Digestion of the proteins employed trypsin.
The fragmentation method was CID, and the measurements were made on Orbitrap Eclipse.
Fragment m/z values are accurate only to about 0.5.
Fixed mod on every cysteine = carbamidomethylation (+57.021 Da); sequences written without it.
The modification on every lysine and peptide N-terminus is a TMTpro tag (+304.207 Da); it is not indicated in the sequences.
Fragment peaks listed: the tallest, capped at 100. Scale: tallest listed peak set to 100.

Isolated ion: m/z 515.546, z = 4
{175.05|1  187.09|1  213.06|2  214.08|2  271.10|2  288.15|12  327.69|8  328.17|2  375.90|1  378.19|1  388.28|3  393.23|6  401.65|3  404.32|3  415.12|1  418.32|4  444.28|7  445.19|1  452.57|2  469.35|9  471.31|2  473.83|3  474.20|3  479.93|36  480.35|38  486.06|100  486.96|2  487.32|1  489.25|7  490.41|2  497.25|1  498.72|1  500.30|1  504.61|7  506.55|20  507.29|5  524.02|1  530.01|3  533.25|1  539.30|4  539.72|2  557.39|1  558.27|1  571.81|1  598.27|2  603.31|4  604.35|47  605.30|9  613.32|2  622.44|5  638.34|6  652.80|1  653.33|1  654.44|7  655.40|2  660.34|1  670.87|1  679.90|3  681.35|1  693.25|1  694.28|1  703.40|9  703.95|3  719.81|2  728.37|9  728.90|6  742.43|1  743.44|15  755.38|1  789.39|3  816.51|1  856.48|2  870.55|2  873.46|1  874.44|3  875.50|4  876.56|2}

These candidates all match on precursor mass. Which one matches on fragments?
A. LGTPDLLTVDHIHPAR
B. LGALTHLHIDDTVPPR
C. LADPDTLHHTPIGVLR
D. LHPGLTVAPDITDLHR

Answer C: LADPDTLHHTPIGVLR.

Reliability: 0.99
Fragment matches:
* 288.15 = y2+
* 327.69 = y6++
* 418.32 = b1+
* 444.28 = y4+
* 445.19 = y4+ isotope
* 469.35 = b10+++
* 471.31 = b2-H2O+
* 486.06 = y13+++
* 489.25 = b2+
* 490.41 = b2+ isotope
* 506.55 = y9-H2O++
* 604.35 = b3+
* 605.30 = b3+ isotope
* 622.44 = y11++
* 654.44 = y6+
* 655.40 = y6+ isotope
* 679.90 = y12++
* 703.40 = b10++
* 728.37 = y13++
* 875.50 = y8-NH3+
* 876.56 = y8-NH3+ isotope